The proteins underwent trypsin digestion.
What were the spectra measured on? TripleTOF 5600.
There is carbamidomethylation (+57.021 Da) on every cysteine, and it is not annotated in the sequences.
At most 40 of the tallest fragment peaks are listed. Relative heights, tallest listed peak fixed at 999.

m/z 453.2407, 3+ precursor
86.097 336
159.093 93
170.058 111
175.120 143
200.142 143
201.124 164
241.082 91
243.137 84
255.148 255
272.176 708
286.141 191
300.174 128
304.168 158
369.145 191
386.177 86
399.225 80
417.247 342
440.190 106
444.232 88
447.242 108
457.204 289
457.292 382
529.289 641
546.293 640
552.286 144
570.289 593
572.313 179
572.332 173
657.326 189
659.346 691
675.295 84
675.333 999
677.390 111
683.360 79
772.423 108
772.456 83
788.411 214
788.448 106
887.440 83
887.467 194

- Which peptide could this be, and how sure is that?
  QEQALLEEIER
Match confidence: 99%

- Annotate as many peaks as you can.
  175.120 → y1
304.168 → y2
417.247 → y3
546.293 → y4
675.333 → y5
788.411 → y6
386.177 → b3
457.204 → b4
570.289 → b5
683.360 → b6
657.326 → y5-H2O
241.082 → b2-NH3
369.145 → b3-NH3
440.190 → b4-NH3
552.286 → b5-H2O
447.242 → p-H2O+++
243.137 → int. LE
86.097 → imm(L/I)

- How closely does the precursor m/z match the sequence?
  The expected m/z is 453.2368, making the error +8.7 ppm.